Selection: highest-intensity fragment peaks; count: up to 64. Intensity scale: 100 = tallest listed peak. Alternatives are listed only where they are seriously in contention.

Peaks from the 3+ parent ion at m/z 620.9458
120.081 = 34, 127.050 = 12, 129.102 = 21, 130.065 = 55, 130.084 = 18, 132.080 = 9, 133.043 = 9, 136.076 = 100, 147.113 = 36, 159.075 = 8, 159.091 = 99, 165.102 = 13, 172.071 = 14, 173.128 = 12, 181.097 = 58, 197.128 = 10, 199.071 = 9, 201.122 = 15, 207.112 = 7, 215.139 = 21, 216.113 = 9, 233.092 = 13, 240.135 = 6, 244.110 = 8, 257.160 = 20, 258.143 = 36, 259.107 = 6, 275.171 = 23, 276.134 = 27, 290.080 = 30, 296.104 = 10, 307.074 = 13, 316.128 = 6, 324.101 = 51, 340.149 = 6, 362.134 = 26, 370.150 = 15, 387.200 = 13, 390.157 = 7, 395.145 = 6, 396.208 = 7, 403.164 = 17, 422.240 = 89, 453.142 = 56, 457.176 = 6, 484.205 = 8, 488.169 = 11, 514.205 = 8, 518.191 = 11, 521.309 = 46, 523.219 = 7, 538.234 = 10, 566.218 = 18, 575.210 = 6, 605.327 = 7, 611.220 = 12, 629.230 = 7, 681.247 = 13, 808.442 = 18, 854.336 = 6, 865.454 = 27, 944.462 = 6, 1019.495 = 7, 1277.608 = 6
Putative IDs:
  YC(cam)EIDGSGNGWTVFQK	99%
Modified residues: carbamidomethylation on C2
Intensity explained: 68%
Bond coverage: 9 of 15
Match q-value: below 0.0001
From protein: Fibrinogen gamma chain (FGG, P02679)
Neutral mass: 1859.816 Da
Termini: one end was not made by the enzyme
Order not fixed by the main ion series: Y1-C2, I4-D5, G6-N9, W11-T12
What each peak is:
y1 147.113
y2 275.171
y3 422.240
y4 521.309
y6 808.442
y7 865.454
b2 324.101
b3 453.142
b5 681.247
y1-H2O 129.102
y1-NH3 130.084
y2-H2O 257.160
y2-NH3 258.143
y5-NH3 605.327
y6-NH3^2 396.208
y9-NH3 1019.495
a2 296.104
int(GN) 172.071
int(TV-CO) 173.128
int(TV) 201.122
int(GW-CO) 216.113
int(GW) 244.110
int(FQ) 276.134
int(C(cam)E) 290.080
int(WTV) 387.200
int(C(cam)EI) 403.164
int(C(cam)EID) 518.191
immonium F 120.081
immonium C(cam) 133.043
immonium Y 136.076
immonium W 159.091

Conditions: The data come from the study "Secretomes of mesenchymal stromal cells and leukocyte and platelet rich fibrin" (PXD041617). The sample analysed here came from Homo sapiens. Sample conditions: material: L-PRF conditioned medium; extract: conditioned medium, 3 kDa ultrafiltration. enzyme=trypsin. Spectra from LTQ Orbitrap Elite, fragmentation method HCD.